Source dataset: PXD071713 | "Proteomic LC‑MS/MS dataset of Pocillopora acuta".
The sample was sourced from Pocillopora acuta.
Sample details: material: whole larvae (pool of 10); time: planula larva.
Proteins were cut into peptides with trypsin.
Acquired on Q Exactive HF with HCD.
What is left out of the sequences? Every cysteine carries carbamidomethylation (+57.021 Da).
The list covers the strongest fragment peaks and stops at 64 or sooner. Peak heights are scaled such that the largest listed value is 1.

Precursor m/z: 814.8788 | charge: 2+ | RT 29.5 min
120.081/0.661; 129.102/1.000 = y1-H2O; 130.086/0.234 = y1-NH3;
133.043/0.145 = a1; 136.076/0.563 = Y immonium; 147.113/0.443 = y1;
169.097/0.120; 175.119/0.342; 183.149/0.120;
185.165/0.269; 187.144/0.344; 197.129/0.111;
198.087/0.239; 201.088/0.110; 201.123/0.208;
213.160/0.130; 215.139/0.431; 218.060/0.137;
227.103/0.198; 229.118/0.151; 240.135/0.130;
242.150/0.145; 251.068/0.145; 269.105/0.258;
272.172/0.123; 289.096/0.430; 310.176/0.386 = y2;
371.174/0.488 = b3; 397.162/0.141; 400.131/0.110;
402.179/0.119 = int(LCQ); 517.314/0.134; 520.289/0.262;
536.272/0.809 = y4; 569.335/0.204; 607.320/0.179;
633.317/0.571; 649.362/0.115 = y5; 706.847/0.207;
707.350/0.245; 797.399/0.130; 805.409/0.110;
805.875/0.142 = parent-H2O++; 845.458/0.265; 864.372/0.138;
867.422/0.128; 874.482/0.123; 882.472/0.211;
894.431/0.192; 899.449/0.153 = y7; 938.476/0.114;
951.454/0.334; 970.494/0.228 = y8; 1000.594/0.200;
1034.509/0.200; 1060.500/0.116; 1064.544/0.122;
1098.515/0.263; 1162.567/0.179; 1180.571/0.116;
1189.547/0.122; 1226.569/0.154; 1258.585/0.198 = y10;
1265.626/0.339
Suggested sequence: CPLCQASYLPEYK (firm, 99%)
Modifications: only the fixed ones
Chemical formula: C72H109N17O22S2
Monoisotopic mass: 1627.7375 Da
Share of listed intensity explained: 33%
Bond coverage: 7 of 12
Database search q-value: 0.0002